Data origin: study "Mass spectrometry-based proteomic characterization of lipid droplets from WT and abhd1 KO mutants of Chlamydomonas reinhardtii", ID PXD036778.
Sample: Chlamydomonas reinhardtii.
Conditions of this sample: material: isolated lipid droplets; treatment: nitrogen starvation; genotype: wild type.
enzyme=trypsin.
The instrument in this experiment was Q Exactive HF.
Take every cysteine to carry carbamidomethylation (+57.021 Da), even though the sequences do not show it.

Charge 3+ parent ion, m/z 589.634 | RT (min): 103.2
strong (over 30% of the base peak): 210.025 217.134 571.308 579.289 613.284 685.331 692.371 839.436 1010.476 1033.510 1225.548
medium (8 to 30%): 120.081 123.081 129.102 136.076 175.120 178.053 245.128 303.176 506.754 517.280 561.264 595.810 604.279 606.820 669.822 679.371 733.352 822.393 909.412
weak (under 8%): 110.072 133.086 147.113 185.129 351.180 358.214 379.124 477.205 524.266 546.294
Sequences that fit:
#1 LAPFLSQTSHNFW(kyn)SK [85%]
Chemical formula: C82H119N21O23
Calculated mass: 1765.8788 Da
Cleavages seen: 8 of 14
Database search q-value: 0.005
Source protein: Betaine lipid synthase (BTA1, Q6DN05)
Position in protein: 385-399
Protein's organism: Chlamydomonas reinhardtii
Precursor neutral mass: 1765.880 Da
Order taken from the database: L1-A2, P3-F4, S6-Q7, N11-S14
Peaks accounted for: 110.072 [imm(H)]; 120.081 [imm(F)]; 129.102 [y1-H2O]; 147.113 [y1]; 185.129 [b2]; 358.214 [int(PFL)]; 561.264 [y9-NH3^2]; 604.279 [y10-H2O^2]; 613.284 [y10^2]; 669.822 [y11^2]; 685.331 [y5]; 822.393 [y6]; 909.412 [y7]; 1010.476 [y8]; 1225.548 [y10]